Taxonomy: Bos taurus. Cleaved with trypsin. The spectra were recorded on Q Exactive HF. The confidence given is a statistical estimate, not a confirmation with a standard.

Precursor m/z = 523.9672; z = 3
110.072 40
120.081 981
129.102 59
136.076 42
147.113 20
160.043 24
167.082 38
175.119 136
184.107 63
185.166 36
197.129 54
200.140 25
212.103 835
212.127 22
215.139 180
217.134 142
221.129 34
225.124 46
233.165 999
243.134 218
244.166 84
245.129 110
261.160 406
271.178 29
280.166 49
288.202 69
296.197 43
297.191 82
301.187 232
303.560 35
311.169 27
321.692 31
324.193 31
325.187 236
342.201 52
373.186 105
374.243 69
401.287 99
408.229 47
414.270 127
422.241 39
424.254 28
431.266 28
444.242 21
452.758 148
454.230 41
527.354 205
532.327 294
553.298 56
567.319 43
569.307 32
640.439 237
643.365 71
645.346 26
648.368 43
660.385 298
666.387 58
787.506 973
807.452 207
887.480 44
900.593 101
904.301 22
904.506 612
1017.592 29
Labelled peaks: 120.081 -> imm F, 904.506 -> y7, 660.385 -> y5, 532.327 -> y4, 325.187 -> int PNI, 243.134 -> b2, 807.452 -> y6, 215.139 -> a2, 452.758 -> y7 2+, 175.119 -> y1, 373.186 -> int PFQ, 401.287 -> y3, 643.365 -> y5-NH3, 288.202 -> y2, 666.387 -> b6, 553.298 -> b5, 342.201 -> b3, 225.124 -> b2-H2O, 887.480 -> y7-NH3, 648.368 -> b6-H2O, 422.241 -> int PNIP, 569.307 -> int PNIPF, 324.193 -> b3-H2O, 271.178 -> y2-NH3, 1017.592 -> y8, 424.254 -> int LVPN, 311.169 -> int VPN, 444.242 -> y7-NH3 2+
ID: ELVPNIPFQMLLR 99%
Molecular formula: C73H120N18O18S | Calculated monoisotopic mass: 1568.8749 Da | Explained intensity: 44% | Backbone bonds with an ion: 10 of 12
Probable co-eluting peptide: FLFILLGPK/2 at m/z 524.33, with 147.113 -> y1, 244.166 -> y2, 261.160 -> b2, 301.187 -> y3, 408.229 -> b3, 414.270 -> y4, 527.354 -> y5, 640.439 -> y6, 787.506 -> y7, 900.593 -> y8